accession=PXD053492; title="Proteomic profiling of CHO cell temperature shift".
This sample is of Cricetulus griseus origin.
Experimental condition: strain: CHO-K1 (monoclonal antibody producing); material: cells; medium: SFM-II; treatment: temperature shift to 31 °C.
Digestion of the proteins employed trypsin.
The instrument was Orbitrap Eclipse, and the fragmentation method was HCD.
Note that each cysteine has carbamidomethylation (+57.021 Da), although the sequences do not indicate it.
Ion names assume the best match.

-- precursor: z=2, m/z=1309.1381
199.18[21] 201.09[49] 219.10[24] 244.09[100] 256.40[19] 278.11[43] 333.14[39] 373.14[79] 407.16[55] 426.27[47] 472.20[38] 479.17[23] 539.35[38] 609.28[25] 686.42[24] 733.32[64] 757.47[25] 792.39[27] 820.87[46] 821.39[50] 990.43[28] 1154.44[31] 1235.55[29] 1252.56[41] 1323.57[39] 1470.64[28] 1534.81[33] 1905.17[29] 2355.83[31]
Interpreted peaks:
y2 219.10
y3 333.14
y5 609.28
b2 244.09
b3 373.14
b4 472.20
b6 733.32
b8 990.43
b10 1252.56
b11 1323.57
b12 1470.64
y2-H2O 201.09
y4-NH3 479.17
internal YN 278.11
internal YNE 407.16
Match: DQEVNFQEYVAFLGALALIYNEA
Chance of being right: 99%
Mods: none | Theoretical neutral mass: 2616.2748 Da | Share of listed intensity explained: 60% | Cleavages seen: 11 of 22 | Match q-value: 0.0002 | Precursor neutral mass: 2616.262 Da | Cleavage: one end was not made by the enzyme